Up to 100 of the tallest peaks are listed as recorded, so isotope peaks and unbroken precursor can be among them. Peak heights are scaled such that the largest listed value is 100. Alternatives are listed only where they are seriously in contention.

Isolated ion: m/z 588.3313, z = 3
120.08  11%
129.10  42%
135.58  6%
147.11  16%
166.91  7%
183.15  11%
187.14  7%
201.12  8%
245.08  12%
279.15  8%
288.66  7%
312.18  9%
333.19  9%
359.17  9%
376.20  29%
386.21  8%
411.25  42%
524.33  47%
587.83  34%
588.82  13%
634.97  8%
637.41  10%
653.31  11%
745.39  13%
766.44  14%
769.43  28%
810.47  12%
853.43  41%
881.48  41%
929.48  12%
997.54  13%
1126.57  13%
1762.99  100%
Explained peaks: 312.18 y2+; 411.25 y3+; 524.33 y4+; 637.41 y5+; 769.43 b7+; 881.48 y7+; 997.54 b9+; 1126.57 b10+; 1762.99 precursor+
Matches: {"KNIQLGDIDELLVHR": 0.99}
Formula: C77H131N23O24 | Calculated mass: 1761.9737 Da | Precursor error: -0.9 ppm | Explained intensity: 46% | Protein match: Pyruvate dehydrogenase [acetyl-transferring]-phosphatase 1, mitochondrial (LOC113494035, A0A7E5VI10) | Protein positions: 418-432 | Protein's organism: Trichoplusia ni | Residues the ladder does not order: K1-D7, H14-R15

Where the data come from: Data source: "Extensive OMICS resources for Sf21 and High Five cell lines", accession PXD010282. The study's record names Spodoptera frugiperda and Trichoplusia ni. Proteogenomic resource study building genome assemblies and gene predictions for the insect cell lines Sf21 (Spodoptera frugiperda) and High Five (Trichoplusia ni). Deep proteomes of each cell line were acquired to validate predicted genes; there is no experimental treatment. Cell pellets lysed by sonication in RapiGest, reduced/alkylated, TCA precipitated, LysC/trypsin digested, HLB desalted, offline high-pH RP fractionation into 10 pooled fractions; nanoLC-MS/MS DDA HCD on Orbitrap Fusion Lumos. Conditions of this sample: strain: High Five; material: cells; extract: tryptic peptides, high pH reversed-phase prefractionated; method: MaxQuant Andromeda peak list, HCD FTMS. Digestion protease: trypsin. Processing: isotope clusters collapsed and converted to charge 1; other peaks left as measured.